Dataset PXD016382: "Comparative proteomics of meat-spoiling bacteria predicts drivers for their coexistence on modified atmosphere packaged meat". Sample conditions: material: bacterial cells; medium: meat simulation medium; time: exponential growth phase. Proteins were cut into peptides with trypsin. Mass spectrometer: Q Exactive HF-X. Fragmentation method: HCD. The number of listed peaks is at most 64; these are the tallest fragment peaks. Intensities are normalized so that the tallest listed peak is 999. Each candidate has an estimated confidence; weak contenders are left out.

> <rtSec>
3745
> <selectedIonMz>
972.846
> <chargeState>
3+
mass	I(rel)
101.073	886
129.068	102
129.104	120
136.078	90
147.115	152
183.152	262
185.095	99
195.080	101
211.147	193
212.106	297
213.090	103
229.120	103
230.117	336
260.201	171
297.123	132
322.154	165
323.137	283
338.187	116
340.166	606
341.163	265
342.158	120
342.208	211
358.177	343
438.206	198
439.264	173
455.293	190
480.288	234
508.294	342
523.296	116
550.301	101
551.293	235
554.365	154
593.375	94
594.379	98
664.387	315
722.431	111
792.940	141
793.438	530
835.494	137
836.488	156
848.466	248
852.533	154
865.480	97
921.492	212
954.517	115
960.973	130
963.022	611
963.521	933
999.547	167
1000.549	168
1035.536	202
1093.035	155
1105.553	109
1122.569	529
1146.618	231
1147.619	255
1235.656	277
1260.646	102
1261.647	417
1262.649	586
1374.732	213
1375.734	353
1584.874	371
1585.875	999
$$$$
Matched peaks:
136.078 → imm Y
229.120 → b2
338.187 → y2
342.208 → b3
455.293 → b4
508.294 → y4
554.365 → b5
664.387 → y6
793.438 → y7
852.533 → b8
921.492 → y9
960.973 → y19++
1035.536 → y10
1105.553 → y11-NH3
1122.569 → y11
1235.656 → y12
1374.732 → y14-NH3
1375.734 → y14-NH3 isotope
Sequence: EVLLVANIGSPGDMEGVISNGAEGVGLYR
Match confidence: 90%
Elemental formula: C126H206N34O43S; Calculated mass: 2915.4699 Da; Neutral mass: 2915.516 Da; Stretches of unproven order: E1-V2, A6-I8, G9-S10, P11-V17, G21-A22, G24-V25, G26-L27, Y28-R29